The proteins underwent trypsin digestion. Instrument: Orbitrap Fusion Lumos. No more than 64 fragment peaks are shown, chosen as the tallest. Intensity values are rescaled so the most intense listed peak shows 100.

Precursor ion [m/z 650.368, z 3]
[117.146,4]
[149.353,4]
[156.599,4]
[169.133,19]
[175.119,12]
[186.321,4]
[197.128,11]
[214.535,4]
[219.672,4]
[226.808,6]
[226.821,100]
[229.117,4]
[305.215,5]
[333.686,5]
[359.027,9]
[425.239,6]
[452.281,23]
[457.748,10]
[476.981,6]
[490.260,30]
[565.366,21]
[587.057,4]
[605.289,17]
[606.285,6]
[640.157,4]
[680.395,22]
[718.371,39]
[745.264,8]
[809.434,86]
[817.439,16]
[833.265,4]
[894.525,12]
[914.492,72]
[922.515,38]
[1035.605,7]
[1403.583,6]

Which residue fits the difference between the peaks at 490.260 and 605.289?
The spacing of 115.029 matches aspartate (D), whose residue mass is 115.027.

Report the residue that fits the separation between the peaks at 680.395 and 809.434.
The observed gap, 129.039, agrees with the residue mass of glutamate (E), 129.043.

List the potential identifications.
(+304.21)-FIN(+0.98)ELLPVIDSLDR
Est. probability: 99%
Next best: n/a

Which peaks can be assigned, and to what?
175.119,y1
490.260,y4
605.289,y5
718.371,y6
817.439,y7
914.492,y8
457.748,y8++
452.281,b1
565.366,b2
680.395,b3
809.434,b4
922.515,b5
1035.605,b6
894.525,a5
169.133,int(PV-CO)
197.128,int(PV)
229.117,int(IN(+0.98))
425.239,int(PVID)
305.215,whole tag

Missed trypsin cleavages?
Missed cleavages: none.